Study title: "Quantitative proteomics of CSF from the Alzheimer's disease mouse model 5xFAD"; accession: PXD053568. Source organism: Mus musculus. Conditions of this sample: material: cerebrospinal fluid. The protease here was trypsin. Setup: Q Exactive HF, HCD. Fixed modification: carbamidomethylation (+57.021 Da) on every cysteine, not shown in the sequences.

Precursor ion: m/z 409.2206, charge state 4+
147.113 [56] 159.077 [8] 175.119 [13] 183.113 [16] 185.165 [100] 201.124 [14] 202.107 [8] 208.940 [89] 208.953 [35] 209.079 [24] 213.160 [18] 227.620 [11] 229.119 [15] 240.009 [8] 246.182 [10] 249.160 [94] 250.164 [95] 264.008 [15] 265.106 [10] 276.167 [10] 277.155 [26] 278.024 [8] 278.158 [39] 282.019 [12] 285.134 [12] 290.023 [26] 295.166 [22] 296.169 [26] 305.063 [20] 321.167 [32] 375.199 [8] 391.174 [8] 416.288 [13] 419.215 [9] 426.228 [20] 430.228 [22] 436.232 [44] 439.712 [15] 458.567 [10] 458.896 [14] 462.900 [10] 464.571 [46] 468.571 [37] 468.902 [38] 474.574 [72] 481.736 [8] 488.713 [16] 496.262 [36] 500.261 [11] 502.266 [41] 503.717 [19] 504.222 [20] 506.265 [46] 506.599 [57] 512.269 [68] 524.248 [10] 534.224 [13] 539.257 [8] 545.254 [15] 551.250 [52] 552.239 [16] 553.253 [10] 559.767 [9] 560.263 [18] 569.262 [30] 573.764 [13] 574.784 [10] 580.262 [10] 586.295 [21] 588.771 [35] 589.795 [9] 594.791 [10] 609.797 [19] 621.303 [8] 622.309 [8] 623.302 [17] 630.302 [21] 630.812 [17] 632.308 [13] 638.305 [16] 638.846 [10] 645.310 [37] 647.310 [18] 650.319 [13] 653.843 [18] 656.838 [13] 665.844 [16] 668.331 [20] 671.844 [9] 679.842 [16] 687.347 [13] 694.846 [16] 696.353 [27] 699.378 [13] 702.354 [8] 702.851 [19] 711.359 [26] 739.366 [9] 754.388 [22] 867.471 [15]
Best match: VLDAVRGSPAVDVAVK + a calcium ion in place of two protons (+37.947 Da) (site open)
Confidence in the match: high
From protein: Transthyretin (Ttr, P07309); Protein's organism: Mus musculus
Explained peaks: 147.113 y1 | 185.165 a2 | 213.160 b2 | 246.182 y2 | 285.134 y5++ | 416.288 y4 | 436.232 y13+++ | 474.574 y14+++ | 481.736 y10-H2O++ | 512.269 y15+++ | 551.250 y5-H2O | 552.239 y5-NH3 | 569.262 y5 | 609.797 b12++ | 650.319 y6-H2O | 653.843 y13++ | 668.331 y6 | 694.846 b14++ | 702.354 y14-H2O++ | 702.851 y14-NH3++ | 711.359 y14++ | 739.366 y7